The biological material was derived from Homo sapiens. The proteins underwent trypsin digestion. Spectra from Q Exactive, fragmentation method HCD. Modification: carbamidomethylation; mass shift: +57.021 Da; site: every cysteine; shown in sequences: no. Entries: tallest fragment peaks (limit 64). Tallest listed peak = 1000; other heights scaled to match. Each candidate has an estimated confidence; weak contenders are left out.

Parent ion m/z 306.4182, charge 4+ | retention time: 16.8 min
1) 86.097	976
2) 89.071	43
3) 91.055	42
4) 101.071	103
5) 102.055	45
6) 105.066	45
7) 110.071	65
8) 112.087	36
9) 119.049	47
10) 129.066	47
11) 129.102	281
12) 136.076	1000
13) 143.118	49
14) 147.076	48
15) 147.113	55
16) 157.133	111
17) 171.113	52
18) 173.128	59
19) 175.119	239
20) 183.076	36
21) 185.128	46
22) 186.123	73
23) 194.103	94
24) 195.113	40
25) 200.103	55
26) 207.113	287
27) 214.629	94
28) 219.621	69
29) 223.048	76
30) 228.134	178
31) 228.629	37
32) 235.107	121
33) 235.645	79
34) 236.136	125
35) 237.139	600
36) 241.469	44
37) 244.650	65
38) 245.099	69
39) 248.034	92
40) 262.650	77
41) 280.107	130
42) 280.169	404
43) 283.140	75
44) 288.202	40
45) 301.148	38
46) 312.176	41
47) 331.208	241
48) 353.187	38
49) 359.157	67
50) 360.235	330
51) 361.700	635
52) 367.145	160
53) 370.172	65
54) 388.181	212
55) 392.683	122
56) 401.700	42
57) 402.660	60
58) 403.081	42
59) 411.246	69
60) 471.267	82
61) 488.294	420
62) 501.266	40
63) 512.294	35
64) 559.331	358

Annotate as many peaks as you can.
- y1 +R, 175.12
- y3 +GK, 360.24
- y4 +Q, 488.29
- y4^2, 244.65
- y5 +A, 559.33
- y5^2, 280.17
- y6^2 +Y, 361.70
- y6^3, 241.47
- b2 +GK, 186.12
- b3 +D, 301.15
- b4 +S, 388.18
- b5 +L, 501.27
- y4-NH3, 471.27
- y4-NH3^2, 236.14
- y6-NH3^2, 353.19
- b3-H2O, 283.14
- b4-H2O, 370.17
- int(AQ), 200.10
- int(YA-CO), 207.11
- int(YA), 235.11
- imm(L/I), 86.10
- imm(Q), 101.07
- imm(R-NH3), 112.09
- imm(Y), 136.08

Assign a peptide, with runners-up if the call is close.
1) GKDSLYAQGKR - 99%

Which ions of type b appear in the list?
b2, b3, b4 and b5.

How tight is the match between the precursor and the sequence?
The m/z should be 306.4189 in theory, so the error is -2.4 ppm.

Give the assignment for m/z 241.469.
For m/z 241.469, the assignment is y6^3: the last 6 residues (YAQGKR), charge 3+.

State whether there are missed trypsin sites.
The number of missed sites is 2: after K2 and K10.